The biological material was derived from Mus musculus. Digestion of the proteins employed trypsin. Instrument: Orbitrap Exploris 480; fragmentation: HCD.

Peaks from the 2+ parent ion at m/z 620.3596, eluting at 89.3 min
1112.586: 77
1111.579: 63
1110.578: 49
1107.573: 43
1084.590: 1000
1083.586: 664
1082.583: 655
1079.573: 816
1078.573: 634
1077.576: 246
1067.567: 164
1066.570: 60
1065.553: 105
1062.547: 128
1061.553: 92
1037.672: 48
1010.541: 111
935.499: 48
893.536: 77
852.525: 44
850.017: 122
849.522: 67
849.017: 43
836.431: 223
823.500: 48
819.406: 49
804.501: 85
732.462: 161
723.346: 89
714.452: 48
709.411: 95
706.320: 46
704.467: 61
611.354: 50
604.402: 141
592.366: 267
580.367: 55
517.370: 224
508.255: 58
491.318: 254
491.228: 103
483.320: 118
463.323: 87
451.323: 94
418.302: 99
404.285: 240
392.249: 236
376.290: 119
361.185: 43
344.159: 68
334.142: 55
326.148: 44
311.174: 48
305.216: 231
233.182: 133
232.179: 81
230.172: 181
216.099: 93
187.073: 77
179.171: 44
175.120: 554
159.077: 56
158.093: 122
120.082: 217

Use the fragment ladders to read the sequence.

The precursor is at m/z 620.3596, its charge is 2+, and its neutral mass is 1238.705 Da.

With water plus a proton (19.018) as the starting point, the y ladder from the C-terminus reads:
y1 175.120: +156.102 = R
y ion 361.185: +186.065 = possibly W, or A + D, or E + G
y ion 508.255: +147.070 = F
y ion 723.346: +215.091 = possibly N + T, or Q + S
y ion 836.431: +113.085 = L/I
Spacing between the final y ion and MH+: 403.28 = V with the terminal +304.21

Series: b; read from: N-terminus; start: a proton (1.007):
b1 404.285: +403.278 = V with the terminal +304.21
b2 517.370: +113.085 = L/I
b3 604.402: +87.032 = S
b4 732.462: +128.060 = Q

From these steps alone: [TMTpro]-VLSQF(186.065 Da)R. L stands for leucine or isoleucine, which have the same mass.

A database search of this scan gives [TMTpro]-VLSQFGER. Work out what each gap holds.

186.065: GE, 186.064 by calculation
The peptide's calculated mass is 1238.694 Da.

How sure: confident
Peak identities:
mz,ion
175.120,y1
404.285,b1
305.216,cleaved tag
517.370,b2
836.431,y7
120.082,immonium F
732.462,b4
604.402,b3
158.093,y1-NH3
376.290,a1
491.228,y4-NH3
723.346,y6
344.159,y3-NH3
704.467,a4
508.255,y4
334.142,int FGE
611.354,precursor-H2O²⁺
819.406,y7-NH3
714.452,b4-H2O
706.320,y6-NH3
361.185,y3